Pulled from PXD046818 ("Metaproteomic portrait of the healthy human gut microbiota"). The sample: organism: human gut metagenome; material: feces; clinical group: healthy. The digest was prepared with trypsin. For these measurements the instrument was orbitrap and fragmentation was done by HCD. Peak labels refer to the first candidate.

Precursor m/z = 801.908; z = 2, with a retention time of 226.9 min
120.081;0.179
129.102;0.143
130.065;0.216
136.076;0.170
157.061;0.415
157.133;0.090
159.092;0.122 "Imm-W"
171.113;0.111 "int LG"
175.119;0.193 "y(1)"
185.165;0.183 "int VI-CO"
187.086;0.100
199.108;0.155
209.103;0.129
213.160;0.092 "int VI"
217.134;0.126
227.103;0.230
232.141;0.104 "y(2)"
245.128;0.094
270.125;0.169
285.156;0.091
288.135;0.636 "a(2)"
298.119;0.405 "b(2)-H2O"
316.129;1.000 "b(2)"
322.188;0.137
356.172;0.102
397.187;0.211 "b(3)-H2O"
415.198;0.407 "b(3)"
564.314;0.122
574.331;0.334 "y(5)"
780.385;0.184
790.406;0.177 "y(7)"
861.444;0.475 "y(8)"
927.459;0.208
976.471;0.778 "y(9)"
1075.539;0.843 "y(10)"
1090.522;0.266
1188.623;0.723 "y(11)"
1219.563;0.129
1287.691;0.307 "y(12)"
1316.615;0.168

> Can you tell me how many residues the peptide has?
Length: 14 residues.

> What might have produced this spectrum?
EWVIVDATDQTLGR - 99%

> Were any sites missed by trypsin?
It has none.

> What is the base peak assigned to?
The peak at m/z 316.129 is b(2): the first 2 residues (EW), charge 1+.

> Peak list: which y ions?
y1, y2, y5, y7, y8, y9, y10, y11 and y12.

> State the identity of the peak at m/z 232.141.
The peak at m/z 232.141 is the ion y(2), which here means the last 2 residues (GR), charge 1+.